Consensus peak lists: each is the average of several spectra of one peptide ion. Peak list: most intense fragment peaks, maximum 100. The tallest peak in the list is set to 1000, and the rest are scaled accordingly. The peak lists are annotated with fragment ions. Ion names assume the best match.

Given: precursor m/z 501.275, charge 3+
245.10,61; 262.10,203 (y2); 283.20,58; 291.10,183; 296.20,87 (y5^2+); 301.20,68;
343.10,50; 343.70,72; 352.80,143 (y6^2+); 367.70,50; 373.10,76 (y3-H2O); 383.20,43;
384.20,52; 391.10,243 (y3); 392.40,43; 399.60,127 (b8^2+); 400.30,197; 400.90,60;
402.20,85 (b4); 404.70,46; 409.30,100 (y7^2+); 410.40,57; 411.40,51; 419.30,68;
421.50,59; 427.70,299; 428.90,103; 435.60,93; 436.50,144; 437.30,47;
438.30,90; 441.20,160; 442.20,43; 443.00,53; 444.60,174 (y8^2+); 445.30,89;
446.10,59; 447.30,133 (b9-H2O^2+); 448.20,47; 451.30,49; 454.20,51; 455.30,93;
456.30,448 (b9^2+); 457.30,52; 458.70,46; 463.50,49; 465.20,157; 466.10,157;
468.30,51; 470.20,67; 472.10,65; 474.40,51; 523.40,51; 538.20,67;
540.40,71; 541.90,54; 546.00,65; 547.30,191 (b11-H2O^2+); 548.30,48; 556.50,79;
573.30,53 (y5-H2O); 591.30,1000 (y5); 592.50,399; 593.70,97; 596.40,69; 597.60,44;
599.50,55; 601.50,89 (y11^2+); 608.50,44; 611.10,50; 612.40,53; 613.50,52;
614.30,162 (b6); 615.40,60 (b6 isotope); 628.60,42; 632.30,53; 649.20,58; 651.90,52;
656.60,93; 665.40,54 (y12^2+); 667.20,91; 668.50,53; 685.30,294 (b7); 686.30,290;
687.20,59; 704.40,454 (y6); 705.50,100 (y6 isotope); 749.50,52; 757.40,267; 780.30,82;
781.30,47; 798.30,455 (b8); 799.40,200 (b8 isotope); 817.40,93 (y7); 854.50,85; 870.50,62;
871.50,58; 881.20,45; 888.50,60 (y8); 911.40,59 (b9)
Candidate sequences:
- DGQTVIAILTVEDK - 99%
Mods: none; Calculated monoisotopic mass: 1500.8035 Da; Protein match: Sulfate adenylyltransferase (sua1, P78937); Protein positions: 104-117; Organism: Schizosaccharomyces pombe

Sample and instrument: Organism(s): Schizosaccharomyces pombe. These are CID spectra. The fragment scans are low resolution (about ±0.5 m/z).